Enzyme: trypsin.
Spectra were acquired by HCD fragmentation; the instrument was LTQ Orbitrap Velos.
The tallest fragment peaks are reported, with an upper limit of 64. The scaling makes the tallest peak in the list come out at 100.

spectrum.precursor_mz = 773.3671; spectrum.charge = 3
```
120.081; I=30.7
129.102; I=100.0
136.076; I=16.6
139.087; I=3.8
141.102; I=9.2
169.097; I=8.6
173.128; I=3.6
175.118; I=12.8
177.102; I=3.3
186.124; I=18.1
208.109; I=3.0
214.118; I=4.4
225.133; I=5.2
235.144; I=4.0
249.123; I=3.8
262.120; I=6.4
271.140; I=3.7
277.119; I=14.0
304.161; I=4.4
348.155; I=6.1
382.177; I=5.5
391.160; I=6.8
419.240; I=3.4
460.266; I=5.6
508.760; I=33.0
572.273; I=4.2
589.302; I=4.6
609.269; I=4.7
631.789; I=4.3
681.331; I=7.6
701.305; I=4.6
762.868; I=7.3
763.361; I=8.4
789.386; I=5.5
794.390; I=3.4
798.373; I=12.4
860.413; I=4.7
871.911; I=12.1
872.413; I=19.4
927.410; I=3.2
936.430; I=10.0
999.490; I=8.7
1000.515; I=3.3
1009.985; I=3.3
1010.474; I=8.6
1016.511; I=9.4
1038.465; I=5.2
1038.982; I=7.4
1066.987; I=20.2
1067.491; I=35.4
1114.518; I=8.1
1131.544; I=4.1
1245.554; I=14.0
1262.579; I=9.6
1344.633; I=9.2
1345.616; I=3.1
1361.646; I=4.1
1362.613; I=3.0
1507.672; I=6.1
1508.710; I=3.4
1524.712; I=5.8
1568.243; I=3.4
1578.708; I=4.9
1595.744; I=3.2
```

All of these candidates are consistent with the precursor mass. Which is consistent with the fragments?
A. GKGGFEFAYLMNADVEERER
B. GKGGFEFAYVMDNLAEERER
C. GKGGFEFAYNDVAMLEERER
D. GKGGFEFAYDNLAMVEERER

Which one? B, GKGGFEFAYVMDNLAEERER. Matches among the b and y ions: 17 for A, 22 for B, 17 for C and 17 for D.

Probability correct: 99%
Assigned peaks: 120.081 -> immonium F; 136.076 -> immonium Y; 169.097 -> b(2)-NH3; 175.118 -> y(1); 186.124 -> b(2); 225.133 -> b(3)-H2O; 249.123 -> int(FE-CO); 262.120 -> int(GGF); 277.119 -> int(FE); 304.161 -> y(2); 348.155 -> int(EFA); 382.177 -> int(FAY); 391.160 -> int(GGFE); 460.266 -> y(3); 508.760 -> y(8)(2+); 572.273 -> y(4)-NH3; 589.302 -> y(4); 631.789 -> y(10)(2+); 681.331 -> y(11)(2+); 762.868 -> y(12)(2+); 789.386 -> y(6); 794.390 -> b(8); 798.373 -> y(13)(2+); 871.911 -> y(14)(2+); 872.413 -> y(14)(2+) iso1; 936.430 -> y(15)(2+); 999.490 -> y(8)-NH3; 1016.511 -> y(8); 1038.465 -> y(17)(2+); 1066.987 -> y(18)(2+); 1067.491 -> y(18)(2+) iso1; 1114.518 -> y(9)-NH3; 1131.544 -> y(9); 1245.554 -> y(10)-NH3; 1262.579 -> y(10); 1344.633 -> y(11)-NH3; 1361.646 -> y(11); 1507.672 -> y(12)-NH3; 1524.712 -> y(12); 1578.708 -> y(13)-NH3; 1595.744 -> y(13)